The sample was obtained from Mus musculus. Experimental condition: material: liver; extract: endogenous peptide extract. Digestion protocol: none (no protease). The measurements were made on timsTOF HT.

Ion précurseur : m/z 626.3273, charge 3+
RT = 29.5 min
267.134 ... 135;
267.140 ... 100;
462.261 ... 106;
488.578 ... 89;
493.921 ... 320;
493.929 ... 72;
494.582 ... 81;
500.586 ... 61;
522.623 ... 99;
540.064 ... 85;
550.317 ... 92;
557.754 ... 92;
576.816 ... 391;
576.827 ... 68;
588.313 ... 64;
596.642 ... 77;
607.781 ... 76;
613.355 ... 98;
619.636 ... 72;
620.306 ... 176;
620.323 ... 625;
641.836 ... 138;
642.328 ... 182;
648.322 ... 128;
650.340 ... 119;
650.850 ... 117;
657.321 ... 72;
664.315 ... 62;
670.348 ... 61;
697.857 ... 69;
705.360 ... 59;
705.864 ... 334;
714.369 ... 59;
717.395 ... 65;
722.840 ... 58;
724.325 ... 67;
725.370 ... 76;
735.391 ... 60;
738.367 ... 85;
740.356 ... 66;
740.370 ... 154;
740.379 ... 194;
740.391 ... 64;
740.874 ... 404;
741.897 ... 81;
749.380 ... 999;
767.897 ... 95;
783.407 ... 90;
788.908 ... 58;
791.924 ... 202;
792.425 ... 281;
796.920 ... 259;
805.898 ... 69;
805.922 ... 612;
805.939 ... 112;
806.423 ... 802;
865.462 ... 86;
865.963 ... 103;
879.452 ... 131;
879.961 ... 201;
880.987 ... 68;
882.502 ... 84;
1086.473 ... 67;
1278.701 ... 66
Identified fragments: y_2 +FT (267.134); b_12(2+) (641.836); b_13(2+) +Q (705.864); b_14(2+) +S (749.380); b_15(2+) +L (805.922); b_16(2+) +F (879.452); b_14-H2O(2+) (740.370); b_14-NH3(2+) (740.874); b_15-H2O(2+) (796.920); parent-H2O(3+) (620.323); b_15(2+) iso1 (806.423); b_16(2+) iso1 (879.961)
Call: ALVKRQADGPDMQSLFT
Confidence: 90%
Alternative assignments: n/a
Formula: C81H133N23O26S | Precursor mass error: +4.7 ppm | Bond coverage: 5 of 16 | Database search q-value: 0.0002 | Protein: Apolipoprotein A-II (Apoa2, P09813) | Protein positions: 19-35 | Protein's organism: Mus musculus | Observed mass: 1875.960 Da | Residues whose order the peaks leave open: A1-M12